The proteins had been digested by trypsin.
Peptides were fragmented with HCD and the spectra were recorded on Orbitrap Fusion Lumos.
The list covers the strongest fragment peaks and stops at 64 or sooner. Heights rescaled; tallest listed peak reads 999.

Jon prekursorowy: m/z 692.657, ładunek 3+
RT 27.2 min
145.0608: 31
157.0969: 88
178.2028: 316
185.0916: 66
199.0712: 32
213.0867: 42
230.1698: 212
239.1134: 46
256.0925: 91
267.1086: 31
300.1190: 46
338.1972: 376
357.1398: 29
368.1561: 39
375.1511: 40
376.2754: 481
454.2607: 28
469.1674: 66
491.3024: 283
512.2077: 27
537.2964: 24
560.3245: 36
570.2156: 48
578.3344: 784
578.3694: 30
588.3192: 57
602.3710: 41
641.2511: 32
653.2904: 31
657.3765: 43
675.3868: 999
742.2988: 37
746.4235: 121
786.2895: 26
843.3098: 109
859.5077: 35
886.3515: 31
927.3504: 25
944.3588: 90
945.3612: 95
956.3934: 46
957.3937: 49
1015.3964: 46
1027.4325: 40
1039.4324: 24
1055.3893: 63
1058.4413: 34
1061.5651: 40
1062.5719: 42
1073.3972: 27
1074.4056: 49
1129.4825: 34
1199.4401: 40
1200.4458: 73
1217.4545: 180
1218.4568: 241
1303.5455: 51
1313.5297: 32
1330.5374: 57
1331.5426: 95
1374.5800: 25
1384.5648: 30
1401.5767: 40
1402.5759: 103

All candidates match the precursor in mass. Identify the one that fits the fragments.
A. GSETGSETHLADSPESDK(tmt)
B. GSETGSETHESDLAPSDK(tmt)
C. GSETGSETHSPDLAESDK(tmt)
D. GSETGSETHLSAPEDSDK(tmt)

Answer: B (GSETGSETHESDLAPSDK(tmt)). Matched b and y fragment ions: 6 for A, 15 for B, 6 for C and 6 for D.

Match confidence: 0.99
Peak annotations: 376.2754 = y1, 491.3024 = y2, 578.3344 = y3, 675.3868 = y4, 338.1972 = y4^2+, 746.4235 = y5, 859.5077 = y6, 1061.5651 = y8, 145.0608 = b2, 375.1511 = b4, 886.3515 = b9, 1015.3964 = b10, 1217.4545 = b12, 1330.5374 = b13, 1401.5767 = b14, 560.3245 = y3-H2O, 657.3765 = y4-H2O, 256.0925 = b3-H2O, 357.1398 = b4-H2O, 1199.4401 = b12-H2O, 157.0969 = internal-PS-CO, 185.0916 = internal-PS, 239.1134 = internal-TH, 267.1086 = internal-HE, 300.1190 = internal-PSD, 368.1561 = internal-ETH, 469.1674 = internal-HESD, 230.1698 = whole tag, 1062.5719 = y8 isotope, 1218.4568 = b12 isotope